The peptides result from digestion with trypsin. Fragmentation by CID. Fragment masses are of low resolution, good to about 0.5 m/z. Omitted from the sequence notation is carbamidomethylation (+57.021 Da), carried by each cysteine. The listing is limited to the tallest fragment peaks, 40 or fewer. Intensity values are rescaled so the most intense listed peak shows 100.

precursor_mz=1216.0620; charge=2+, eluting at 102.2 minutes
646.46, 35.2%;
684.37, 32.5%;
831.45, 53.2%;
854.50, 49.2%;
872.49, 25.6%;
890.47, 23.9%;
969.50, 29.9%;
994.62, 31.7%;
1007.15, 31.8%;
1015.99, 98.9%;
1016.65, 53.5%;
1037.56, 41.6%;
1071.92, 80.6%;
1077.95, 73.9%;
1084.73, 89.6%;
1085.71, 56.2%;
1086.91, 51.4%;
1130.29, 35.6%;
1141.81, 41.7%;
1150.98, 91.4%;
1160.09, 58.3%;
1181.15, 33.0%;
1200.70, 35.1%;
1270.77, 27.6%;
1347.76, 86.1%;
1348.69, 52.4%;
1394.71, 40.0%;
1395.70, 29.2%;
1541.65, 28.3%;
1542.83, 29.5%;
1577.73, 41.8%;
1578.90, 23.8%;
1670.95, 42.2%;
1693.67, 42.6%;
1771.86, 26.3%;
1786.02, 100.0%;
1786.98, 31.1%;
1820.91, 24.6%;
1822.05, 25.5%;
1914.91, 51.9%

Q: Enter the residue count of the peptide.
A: Residues: 20.

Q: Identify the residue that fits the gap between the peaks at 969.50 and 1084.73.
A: Measured gap 115.23 versus residue mass 115.03: a match to aspartate (D).

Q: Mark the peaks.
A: 646.46 is y5; 854.50 is b8; 872.49 is y7-H2O; 890.47 is y7; 969.50 is b9; 1015.99 is y16++; 1037.56 is y8; 1084.73 is b10; 1085.71 is b10 isotope; 1130.29 is y18++; 1200.70 is y9; 1347.76 is y10; 1348.69 is y10 isotope; 1394.71 is b12; 1395.70 is b12 isotope; 1541.65 is b13; 1542.83 is b13 isotope; 1577.73 is y12; 1578.90 is y12 isotope; 1670.95 is b14; 1786.02 is b15; 1786.98 is b15 isotope; 1820.91 is y14; 1822.05 is y14 isotope; 1914.91 is b16

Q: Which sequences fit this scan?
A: ATVEPLKDDDFYFEDEKEQI
Confidence: very strong, 99%